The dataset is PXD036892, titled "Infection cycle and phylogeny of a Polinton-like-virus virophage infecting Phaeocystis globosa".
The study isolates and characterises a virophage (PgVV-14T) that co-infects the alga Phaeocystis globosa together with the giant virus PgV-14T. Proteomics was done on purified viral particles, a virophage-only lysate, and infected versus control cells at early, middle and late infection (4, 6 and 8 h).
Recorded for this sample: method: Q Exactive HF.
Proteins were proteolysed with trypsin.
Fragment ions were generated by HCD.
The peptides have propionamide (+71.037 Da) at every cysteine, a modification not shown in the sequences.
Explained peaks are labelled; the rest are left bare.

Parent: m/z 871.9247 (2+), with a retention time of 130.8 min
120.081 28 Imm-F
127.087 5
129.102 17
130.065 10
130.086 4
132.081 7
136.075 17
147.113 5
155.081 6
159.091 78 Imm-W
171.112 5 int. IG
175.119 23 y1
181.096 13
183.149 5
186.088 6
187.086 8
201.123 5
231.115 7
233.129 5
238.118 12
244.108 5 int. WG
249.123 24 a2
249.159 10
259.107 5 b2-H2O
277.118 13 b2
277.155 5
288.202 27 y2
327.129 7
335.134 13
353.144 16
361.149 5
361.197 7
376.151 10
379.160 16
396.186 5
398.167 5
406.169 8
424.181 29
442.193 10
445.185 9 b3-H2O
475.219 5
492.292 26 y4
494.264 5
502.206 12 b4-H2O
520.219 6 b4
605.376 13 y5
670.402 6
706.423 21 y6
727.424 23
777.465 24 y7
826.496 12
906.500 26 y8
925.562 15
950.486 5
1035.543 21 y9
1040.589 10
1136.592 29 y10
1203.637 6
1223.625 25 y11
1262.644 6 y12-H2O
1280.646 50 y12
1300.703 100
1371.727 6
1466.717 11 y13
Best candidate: EFWGSTEEATIGFLR, near certain
Mods: none
Molecular formula: C80H115N19O25
Share of listed intensity explained: 51%
Backbone bonds with an ion: 12 of 14
Residues whose order the peaks leave open: E1-F2, G12-F13